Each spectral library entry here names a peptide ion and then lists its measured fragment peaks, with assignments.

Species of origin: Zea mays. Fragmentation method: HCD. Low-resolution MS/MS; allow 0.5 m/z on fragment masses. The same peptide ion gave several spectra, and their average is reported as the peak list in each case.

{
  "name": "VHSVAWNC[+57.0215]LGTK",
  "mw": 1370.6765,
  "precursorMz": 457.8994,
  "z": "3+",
  "mass_to_charge": [702.52, 692.42, 688.47, 686.54, 685.51, 675.42, 659.62, 578.37, 571.56, 502.34, 501.40, 494.33, 476.37, 466.37, 448.49, 432.30, 423.27, 418.35, 405.27, 401.29, 395.26, 377.22, 355.22, 326.63, 324.19, 306.21, 305.26, 301.24, 300.26, 289.25, 288.21, 284.20, 276.23, 275.16, 258.16, 248.19, 246.16, 237.19, 230.16, 229.14, 227.20, 226.15, 225.14, 220.16, 213.13, 209.19, 202.17, 201.18, 199.17, 187.13, 185.19, 183.20, 175.14, 170.13, 169.15, 166.08, 159.07, 147.12, 143.16, 141.31, 135.99, 133.59, 130.19, 129.37],
  "ab": [159, 311, 121, 285, 141, 249, 118, 314, 118, 360, 222, 401, 130, 153, 108, 144, 270, 267, 217, 98, 171, 95, 122, 104, 226, 241, 394, 108, 102, 117, 118, 144, 101, 102, 139, 149, 161, 431, 153, 233, 112, 113, 101, 136, 100, 115, 191, 536, 97, 276, 179, 98, 216, 135, 125, 140, 1000, 315, 97, 93, 177, 278, 410, 435],
  "annotation": ["", "y6", "", "", "", "", "", "y5", "", "", "", "b5", "", "a5 or y8-18^2", "", "", "b4", "y4", "b4-18", "y4-17", "", "", "", "", "b3", "", "y3", "", "", "", "y3-17", "", "", "", "", "y2", "", "b2", "", "", "", "", "", "", "", "a2", "", "", "", "", "", "", "", "", "", "", "imm. W", "y1", "", "", "", "", "", ""]
}
P(correct): 0.99

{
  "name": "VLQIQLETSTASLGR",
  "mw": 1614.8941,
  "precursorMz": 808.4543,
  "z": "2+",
  "mass_to_charge": [1403.71, 1275.65, 1226.63, 1163.56, 1162.55, 1145.54, 1144.53, 1098.55, 1035.49, 1034.50, 985.44, 984.45, 922.41, 856.42, 792.37, 776.00, 696.41, 691.37, 625.32, 503.22, 437.15, 302.04, 197.15, 185.18],
  "ab": [118, 583, 127, 415, 1000, 233, 190, 292, 293, 830, 474, 812, 269, 213, 517, 204, 59, 262, 247, 129, 75, 490, 159, 374],
  "annotation": ["y13", "y12", "", "y11 13C", "y11", "y11-17", "y11-18", "", "y10 13C", "y10", "", "", "", "", "y8", "", "", "y7", "", "y5", "b4-17", "", "", "a2"]
}
P(correct): 0.99